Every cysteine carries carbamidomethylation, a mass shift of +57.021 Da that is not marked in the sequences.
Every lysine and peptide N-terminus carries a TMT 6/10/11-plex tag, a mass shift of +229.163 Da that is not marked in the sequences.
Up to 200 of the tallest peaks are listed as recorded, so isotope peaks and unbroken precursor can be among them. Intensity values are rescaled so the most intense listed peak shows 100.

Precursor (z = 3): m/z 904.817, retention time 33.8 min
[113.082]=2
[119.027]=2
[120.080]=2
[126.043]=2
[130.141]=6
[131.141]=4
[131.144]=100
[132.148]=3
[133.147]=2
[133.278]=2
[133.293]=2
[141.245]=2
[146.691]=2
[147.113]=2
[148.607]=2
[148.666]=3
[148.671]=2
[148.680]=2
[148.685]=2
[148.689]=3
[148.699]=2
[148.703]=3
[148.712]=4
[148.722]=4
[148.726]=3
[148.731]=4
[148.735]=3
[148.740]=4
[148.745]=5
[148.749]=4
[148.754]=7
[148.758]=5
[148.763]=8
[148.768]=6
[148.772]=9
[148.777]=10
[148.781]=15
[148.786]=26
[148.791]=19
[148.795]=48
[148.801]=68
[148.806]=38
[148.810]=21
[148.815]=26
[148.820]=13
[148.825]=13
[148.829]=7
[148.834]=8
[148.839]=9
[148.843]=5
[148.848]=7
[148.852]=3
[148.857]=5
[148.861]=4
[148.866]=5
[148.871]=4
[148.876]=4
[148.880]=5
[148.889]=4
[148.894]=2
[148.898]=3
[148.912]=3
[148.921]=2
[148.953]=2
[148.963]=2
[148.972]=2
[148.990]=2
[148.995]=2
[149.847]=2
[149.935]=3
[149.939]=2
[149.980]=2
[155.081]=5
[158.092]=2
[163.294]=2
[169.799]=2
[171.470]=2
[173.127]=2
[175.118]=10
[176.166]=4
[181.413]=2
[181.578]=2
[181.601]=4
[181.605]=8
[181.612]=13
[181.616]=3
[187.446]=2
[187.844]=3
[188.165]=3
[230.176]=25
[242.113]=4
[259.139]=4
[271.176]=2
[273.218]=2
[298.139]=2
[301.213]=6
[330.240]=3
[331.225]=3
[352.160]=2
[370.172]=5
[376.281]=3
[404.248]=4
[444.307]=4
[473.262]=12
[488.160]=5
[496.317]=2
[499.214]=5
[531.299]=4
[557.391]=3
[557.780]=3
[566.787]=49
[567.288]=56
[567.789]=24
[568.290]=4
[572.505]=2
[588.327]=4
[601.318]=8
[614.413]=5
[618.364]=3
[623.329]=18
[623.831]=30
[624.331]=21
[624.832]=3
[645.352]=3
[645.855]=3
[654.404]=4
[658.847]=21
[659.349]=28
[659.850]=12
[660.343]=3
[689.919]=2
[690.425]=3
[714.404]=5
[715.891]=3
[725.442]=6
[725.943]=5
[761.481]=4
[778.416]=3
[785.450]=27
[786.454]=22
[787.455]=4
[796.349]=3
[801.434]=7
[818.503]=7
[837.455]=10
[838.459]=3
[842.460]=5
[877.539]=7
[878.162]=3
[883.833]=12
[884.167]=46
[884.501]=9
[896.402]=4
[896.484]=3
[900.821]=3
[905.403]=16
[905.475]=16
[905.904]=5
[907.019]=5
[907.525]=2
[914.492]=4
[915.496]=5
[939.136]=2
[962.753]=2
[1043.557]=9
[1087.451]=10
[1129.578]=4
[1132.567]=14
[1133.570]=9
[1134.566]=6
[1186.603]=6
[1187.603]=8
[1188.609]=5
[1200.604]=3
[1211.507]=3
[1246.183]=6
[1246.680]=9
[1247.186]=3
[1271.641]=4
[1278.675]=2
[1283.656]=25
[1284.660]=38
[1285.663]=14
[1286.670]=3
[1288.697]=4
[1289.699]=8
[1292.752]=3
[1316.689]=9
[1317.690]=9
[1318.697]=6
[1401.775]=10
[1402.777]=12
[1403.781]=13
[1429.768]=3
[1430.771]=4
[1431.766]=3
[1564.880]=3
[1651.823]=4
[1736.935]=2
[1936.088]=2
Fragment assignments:
tag reporter	130.141
tag reporter	131.141
tag reporter	131.144
tag reporter isotope	132.148
y1-NH3	158.092
y1	175.118
y2-NH3	271.176
b8-H2O++	557.780
b8++	566.787
b8++ isotope	567.288
b8++ 2nd isotope	567.789
b8++ 3rd isotope	568.290
b9++	623.329
b10++	658.847
b10++ isotope	659.349
b10++ 2nd isotope	659.850
y7	785.450
y7 isotope	786.454
y7 2nd isotope	787.455
y8-H2O	896.484
y8	914.492
y10	1129.578
b8	1132.567
b8 isotope	1133.570
b8 2nd isotope	1134.566
y11	1186.603
y11 isotope	1187.603
y11 2nd isotope	1188.609
y12	1283.656
y12 isotope	1284.660
y12 2nd isotope	1285.663
y12 3rd isotope	1286.670
b10	1316.689
b10 isotope	1317.690
b10 2nd isotope	1318.697
a11	1401.775
a11 isotope	1402.777
a11 2nd isotope	1403.781
b11	1429.768
b11 isotope	1430.771
b11 2nd isotope	1431.766
Plausible peptides:
* TRPCTTADLALPGSQEPAEVTLR (very likely)
Mods: only the fixed ones | Elemental formula: C112[13C]4H195N32[15N]O39S | Backbone bonds with an ion: 9 of 22 | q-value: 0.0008 | Protein: Anaerobic glycerol-3-phosphate dehydrogenase subunit A (glpA, P0A9C1) | Neutral mass: 2711.429 Da | Termini: one end was not made by the enzyme

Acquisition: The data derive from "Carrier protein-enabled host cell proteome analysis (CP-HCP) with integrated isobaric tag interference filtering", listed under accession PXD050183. Sample organism: Escherichia coli. Recorded for this sample: strain: DH5-alpha; material: cell lysate digest; medium: LB broth. Proteolysis: trypsin. Instrument and fragmentation method: Orbitrap Fusion, HCD.